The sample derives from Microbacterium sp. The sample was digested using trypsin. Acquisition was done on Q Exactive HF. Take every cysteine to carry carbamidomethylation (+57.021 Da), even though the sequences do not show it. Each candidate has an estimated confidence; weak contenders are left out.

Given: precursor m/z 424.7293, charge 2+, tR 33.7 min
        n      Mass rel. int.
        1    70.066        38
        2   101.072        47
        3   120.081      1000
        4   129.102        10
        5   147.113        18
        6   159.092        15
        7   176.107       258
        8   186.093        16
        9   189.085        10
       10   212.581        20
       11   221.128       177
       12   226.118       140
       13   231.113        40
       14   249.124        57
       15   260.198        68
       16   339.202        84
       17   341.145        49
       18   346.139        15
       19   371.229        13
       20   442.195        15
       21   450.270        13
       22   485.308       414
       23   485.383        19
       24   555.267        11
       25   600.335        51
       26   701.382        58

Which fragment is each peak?
- 70.07: P immonium
- 101.07: Q immonium
- 120.08: F immonium
- 129.10: y1-H2O
- 147.11: y1
- 221.13: a2
- 226.12: internal PQ
- 231.11: b2-H2O
- 249.12: b2
- 260.20: y2
- 339.20: internal PQI
- 341.15: internal DPQ
- 346.14: b3-H2O
- 371.23: y3-NH3
- 442.20: internal TDPQ
- 485.31: y4
- 600.34: y5
- 701.38: y6

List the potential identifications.
FTDPQIK
Assignment confidence: 0.99

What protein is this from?
Extracellular solute-binding protein (PWF71_13310, A0AAJ5V9D1, Microbacterium maritypicum), residues 236 to 242; the same sequence is also encoded elsewhere (other genes: 2).

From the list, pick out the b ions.
b2.

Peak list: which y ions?
y1, y2, y4, y5 and y6.

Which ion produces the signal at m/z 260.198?
For m/z 260.198, the assignment is y2: the last 2 residues (IK), charge 1+.